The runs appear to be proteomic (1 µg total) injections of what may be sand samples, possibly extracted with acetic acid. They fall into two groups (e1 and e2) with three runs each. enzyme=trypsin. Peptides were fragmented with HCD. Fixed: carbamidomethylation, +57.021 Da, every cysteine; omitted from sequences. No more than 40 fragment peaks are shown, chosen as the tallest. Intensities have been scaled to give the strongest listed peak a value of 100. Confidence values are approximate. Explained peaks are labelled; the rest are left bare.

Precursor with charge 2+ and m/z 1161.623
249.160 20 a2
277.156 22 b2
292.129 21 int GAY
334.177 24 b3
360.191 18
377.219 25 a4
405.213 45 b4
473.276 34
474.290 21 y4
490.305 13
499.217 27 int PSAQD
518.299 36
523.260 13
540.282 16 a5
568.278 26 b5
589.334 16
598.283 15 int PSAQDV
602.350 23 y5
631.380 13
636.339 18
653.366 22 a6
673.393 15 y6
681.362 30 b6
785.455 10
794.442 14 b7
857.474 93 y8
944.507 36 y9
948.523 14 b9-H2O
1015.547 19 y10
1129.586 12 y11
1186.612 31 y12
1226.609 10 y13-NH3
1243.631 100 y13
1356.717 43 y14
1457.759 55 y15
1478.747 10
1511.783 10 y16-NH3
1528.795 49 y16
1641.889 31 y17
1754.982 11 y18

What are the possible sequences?
YLGAYLLATLGGNASPSAQDVLK (0.99)

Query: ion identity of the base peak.
That peak, m/z 1243.631, is y13: the last 13 residues (GGNASPSAQDVLK), charge 1+.

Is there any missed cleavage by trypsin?
It has none.